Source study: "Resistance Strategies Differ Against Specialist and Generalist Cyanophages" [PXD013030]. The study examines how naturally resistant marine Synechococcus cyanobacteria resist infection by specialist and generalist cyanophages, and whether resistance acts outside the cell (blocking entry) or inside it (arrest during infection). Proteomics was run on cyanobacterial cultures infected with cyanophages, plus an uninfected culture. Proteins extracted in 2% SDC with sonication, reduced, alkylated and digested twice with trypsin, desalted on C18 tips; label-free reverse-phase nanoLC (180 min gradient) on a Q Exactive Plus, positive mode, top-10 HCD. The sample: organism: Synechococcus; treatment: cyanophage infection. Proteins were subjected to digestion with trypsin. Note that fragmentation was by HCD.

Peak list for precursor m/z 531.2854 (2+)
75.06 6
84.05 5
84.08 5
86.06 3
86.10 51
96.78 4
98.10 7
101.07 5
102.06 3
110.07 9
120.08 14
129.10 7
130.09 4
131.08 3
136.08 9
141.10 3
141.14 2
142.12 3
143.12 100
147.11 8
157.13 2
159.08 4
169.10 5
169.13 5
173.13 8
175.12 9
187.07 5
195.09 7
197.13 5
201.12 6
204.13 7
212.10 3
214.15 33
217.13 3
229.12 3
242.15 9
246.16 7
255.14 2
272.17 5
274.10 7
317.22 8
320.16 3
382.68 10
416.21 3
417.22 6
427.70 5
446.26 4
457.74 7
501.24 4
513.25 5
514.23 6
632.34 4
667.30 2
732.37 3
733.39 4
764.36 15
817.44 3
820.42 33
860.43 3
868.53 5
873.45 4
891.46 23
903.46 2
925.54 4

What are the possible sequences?
[Carbamidomethyl]-IASTWEGIK
Chance of being right: 85%
Other possibilities: anything else - 15%

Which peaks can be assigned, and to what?
a1 143.12, Imm-L/I 86.10, a2 214.15, y7 820.42, y8 891.46, b2 242.15, y1 147.11, y3 317.22, y1-H2O 129.10, internal-EG 187.07, Imm-K-NH3 84.08, Imm-E-H2O 84.05, y6 733.39, y5 632.34, y8-H2O 873.45, internal-AS 159.08, y4 446.26, y1-NH3 130.09, internal-AS-CO 131.08, Imm-E 102.06

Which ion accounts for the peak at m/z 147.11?
It is y1 at m/z 147.11: the last residue (K), charge 1+.

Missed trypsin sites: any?
No site was missed.

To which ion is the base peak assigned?
Peak at m/z 143.12, assigned a1: the first residue (I), charge 1+, minus CO.